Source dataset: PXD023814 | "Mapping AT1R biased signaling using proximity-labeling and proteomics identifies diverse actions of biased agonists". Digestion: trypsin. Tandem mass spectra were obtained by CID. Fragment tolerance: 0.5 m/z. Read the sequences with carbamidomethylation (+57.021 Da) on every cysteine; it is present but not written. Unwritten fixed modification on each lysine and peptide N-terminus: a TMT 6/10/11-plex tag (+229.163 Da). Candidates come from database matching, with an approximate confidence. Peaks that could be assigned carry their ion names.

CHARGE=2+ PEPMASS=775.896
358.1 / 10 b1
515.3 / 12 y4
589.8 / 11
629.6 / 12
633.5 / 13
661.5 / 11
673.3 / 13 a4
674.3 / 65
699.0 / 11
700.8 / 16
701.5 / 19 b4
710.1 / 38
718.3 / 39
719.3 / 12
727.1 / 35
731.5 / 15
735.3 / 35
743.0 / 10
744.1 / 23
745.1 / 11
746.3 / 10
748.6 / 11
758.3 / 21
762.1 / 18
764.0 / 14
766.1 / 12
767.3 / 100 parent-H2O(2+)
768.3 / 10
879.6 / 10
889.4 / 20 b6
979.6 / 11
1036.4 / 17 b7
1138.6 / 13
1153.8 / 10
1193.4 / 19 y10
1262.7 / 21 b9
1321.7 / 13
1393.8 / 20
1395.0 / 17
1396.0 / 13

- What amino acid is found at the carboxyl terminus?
  That is arginine (R).

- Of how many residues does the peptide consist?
  11 residues long.

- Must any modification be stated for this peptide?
  Modifications to report: none.

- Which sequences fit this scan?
  1. QLTEMGFPENR [almost certain]

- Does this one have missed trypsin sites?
  No missed sites.

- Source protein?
  Ubiquitin-associated domain-containing protein 1 (UBAC1, Q9BSL1), residues 199 to 209.

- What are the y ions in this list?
  y4 and y10.